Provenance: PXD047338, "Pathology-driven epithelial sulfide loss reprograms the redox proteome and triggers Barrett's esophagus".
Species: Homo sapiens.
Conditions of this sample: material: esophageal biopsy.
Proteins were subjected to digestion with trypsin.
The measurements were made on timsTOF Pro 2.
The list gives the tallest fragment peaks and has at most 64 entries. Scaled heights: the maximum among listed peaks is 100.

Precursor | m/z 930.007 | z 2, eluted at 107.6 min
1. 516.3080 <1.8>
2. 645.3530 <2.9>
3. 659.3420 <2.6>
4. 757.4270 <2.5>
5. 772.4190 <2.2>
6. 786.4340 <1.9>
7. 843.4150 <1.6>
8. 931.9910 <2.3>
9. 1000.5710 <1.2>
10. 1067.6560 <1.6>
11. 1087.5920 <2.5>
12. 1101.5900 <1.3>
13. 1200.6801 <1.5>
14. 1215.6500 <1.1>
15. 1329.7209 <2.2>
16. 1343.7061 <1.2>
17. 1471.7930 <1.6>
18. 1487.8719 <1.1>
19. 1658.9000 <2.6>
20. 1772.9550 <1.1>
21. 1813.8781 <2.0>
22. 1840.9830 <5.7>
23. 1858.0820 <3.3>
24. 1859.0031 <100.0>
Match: SISNKELSELIEQLQK
Est. probability: 0.99
Other possibilities: none
Elemental formula: C80H139N21O29
Calculated mass: 1858.0048 Da
Cleavages seen: 10 of 15
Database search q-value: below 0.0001
Source protein: Periplakin (PPL, O60437)
Position in protein: 21-36
Protein's organism: Homo sapiens
Precursor neutral mass: 1857.999 Da
Order not shown by the fragments: S1-I2, N4-K5, E9-L10, L14-K16
Peak annotations: 516.3080 -> y4 | 645.3530 -> y5 | 659.3420 -> b6 | 772.4190 -> b7 | 786.4340 -> y13++ | 1000.5710 -> y8 | 1087.5920 -> y9 | 1101.5900 -> b10 | 1200.6801 -> y10 | 1329.7209 -> y11 | 1343.7061 -> b12 | 1471.7930 -> b13 | 1658.9000 -> y14 | 1859.0031 -> prec